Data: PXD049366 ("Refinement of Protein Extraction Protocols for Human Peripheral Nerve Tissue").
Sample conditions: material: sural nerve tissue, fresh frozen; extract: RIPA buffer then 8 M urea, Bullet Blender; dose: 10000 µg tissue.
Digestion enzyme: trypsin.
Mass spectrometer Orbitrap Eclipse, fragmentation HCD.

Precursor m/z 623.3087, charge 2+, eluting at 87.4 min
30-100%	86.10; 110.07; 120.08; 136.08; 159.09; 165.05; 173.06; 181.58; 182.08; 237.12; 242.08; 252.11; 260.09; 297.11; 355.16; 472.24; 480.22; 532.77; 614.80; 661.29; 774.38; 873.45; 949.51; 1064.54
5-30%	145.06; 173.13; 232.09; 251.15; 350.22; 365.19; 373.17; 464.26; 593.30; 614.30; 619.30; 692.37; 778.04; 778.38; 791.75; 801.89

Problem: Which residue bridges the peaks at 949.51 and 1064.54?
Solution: The step is 115.03; aspartate (D) has residue mass 115.03 and matches it.

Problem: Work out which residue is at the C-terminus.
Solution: Tyrosine (Y)

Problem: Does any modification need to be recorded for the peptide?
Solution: No modification to report.

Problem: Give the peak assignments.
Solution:
86.10	Imm-L/I
110.07	Imm-H
136.08	Imm-Y
145.06	a2
173.06	b2
182.08	y1
232.09	a3
242.08	b3-H2O
251.15	int(IH)
252.11	int(HN)
260.09	b3
297.11	y2
350.22	int(VIH)
355.16	b4-H2O
365.19	int(IHN)
373.17	b4
464.26	int(VIHN)
472.24	b5
480.22	int(HNLD)
532.77	b10++
614.30	precursor-H2O++
614.80	precursor-NH3++
661.29	y5
774.38	y6
873.45	y7
949.51	b9
1064.54	b10

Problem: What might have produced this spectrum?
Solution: {"DGSIVIHNLDY": "99%"}

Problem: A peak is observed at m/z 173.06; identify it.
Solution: What appears at m/z 173.06 is b2, namely the first 2 residues (DG), charge 1+.

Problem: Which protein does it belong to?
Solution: Myelin protein P0 (MPZ, P25189), residues 109 to 119.